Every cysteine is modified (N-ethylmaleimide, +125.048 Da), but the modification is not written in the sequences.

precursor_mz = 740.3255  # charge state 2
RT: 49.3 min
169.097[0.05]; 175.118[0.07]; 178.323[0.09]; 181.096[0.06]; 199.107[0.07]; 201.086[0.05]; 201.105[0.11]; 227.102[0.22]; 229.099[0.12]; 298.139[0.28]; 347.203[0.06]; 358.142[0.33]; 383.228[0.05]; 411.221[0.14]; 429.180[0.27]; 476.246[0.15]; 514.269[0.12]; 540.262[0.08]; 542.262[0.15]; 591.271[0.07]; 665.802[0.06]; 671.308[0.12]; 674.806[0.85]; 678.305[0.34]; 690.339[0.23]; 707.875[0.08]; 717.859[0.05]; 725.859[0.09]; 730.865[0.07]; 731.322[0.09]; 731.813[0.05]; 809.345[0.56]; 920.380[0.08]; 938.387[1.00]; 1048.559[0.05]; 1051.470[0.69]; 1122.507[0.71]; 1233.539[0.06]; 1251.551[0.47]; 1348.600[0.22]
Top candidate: MPEALEMSDEATR
Certainty: 99%
Modified residues: none; Chemical formula: C59H98N16O24S2; Theoretical neutral mass: 1478.6381 Da; Mass error: -1.1 ppm; Matched intensity: 90%; Neutral mass: 1478.636 Da; Stretches of unproven order: A11-T12
Peaks accounted for:
- 175.118: y1
- 347.203: y3
- 476.246: y4
- 591.271: y5
- 678.305: y6
- 809.345: y7
- 938.387: y8
- 1051.470: y9
- 1122.507: y10
- 1251.551: y11
- 1348.600: y12
- 674.806: y12++
- 229.099: b2
- 358.142: b3
- 429.180: b4
- 542.262: b5
- 671.308: b6
- 920.380: y8-H2O
- 1233.539: y11-H2O
- 665.802: y12-H2O++
- 201.105: a2
- 514.269: a5
- 731.322: precursor-H2O++
- 731.813: precursor-NH3++
- 199.107: PE-CO internal
- 201.086: EA internal
- 227.102: PE internal
- 298.139: PEA internal
- 411.221: PEAL internal
- 540.262: PEALE internal

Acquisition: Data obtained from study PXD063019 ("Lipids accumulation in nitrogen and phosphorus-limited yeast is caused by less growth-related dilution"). The study's record names Yarrowia lipolytica and Rhodotorula toruloides. Experimental condition: strain: IFO0880; material: cells; method: label-free data-dependent acquisition, Orbitrap Fusion Lumos. The proteins underwent trypsin digestion. Fragmentation = HCD.